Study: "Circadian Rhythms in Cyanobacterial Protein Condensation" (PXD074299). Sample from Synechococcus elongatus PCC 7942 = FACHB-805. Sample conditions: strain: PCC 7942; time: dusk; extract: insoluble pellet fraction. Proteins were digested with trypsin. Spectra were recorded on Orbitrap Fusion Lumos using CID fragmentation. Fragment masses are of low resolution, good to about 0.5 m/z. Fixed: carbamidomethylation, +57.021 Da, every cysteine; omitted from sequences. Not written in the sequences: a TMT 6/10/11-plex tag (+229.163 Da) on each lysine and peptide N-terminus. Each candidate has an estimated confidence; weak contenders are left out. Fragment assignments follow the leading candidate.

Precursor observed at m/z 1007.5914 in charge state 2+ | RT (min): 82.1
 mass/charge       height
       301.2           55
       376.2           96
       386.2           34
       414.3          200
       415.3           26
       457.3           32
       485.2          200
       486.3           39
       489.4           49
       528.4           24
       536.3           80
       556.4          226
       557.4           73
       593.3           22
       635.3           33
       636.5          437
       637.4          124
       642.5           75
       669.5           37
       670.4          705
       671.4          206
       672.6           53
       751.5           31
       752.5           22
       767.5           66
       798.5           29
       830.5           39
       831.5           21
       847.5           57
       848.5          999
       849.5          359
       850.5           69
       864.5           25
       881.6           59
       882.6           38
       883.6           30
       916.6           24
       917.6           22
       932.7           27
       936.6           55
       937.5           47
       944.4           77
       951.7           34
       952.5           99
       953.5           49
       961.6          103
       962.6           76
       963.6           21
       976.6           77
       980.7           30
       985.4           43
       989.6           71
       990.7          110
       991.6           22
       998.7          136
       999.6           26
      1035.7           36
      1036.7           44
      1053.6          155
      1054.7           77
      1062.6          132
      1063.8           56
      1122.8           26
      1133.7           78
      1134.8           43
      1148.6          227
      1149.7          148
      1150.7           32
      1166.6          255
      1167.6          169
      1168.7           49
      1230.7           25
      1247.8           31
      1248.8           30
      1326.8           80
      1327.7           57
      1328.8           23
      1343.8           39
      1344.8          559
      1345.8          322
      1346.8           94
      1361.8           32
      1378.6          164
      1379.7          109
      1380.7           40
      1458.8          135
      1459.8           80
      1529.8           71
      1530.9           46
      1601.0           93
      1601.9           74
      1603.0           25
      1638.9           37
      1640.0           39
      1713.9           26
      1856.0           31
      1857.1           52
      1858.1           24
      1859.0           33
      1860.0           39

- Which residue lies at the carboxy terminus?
  It is lysine (K).

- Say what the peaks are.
  376.2 is y_1 +K; 489.4 is y_2 +L; 636.5 is y_3 +F; 751.5 is y_4 +D; 848.5 is y_5 +P; 961.6 is y_6 +I; 1062.6 is y_7 +T; 1133.7 is y_8 +A; 1247.8 is y_9 +N; 1344.8 is y_10 +P; 1458.8 is y_11 +N; 1529.8 is y_12 +A; 1601.0 is y_13 +A; 1713.9 is y_14 +I; 301.2 is b_1 +A; 414.3 is b_2 +I; 485.2 is b_3 +A; 556.4 is b_4 +A; 670.4 is b_5 +N; 767.5 is b_6 +P; 881.6 is b_7 +N; 952.5 is b_8 +A; 1053.6 is b_9 +T; 1166.6 is b_10 +I; 1378.6 is b_12 +PD; 1638.9 is b_14 +FL; 830.5 is y_5-H2O; 1230.7 is y_9-NH3; 1326.8 is y_10-H2O; 864.5 is b_7-NH3; 1035.7 is b_9-H2O; 1148.6 is b_10-H2O; 1361.8 is b_12-NH3; 457.3 is a_3; 528.4 is a_4; 642.5 is a_5; 998.7 is p-H2O^2; 415.3 is b_2 isotope; 486.3 is b_3 isotope; 557.4 is b_4 isotope; 637.4 is y_3 isotope; 671.4 is b_5 isotope; 849.5 is y_5 isotope; 882.6 is b_7 isotope; 953.5 is b_8 isotope; 962.6 is y_6 isotope; 1054.7 is b_9 isotope; 1063.8 is y_7 isotope; 1134.8 is y_8 isotope; 1167.6 is b_10 isotope; 1248.8 is y_9 isotope; 1345.8 is y_10 isotope; 1379.7 is b_12 isotope; 1459.8 is y_11 isotope; 1530.9 is y_12 isotope; 1601.9 is y_13 isotope; 1640.0 is b_14 isotope

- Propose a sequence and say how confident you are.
  AIAANPNATIPDFLK [high]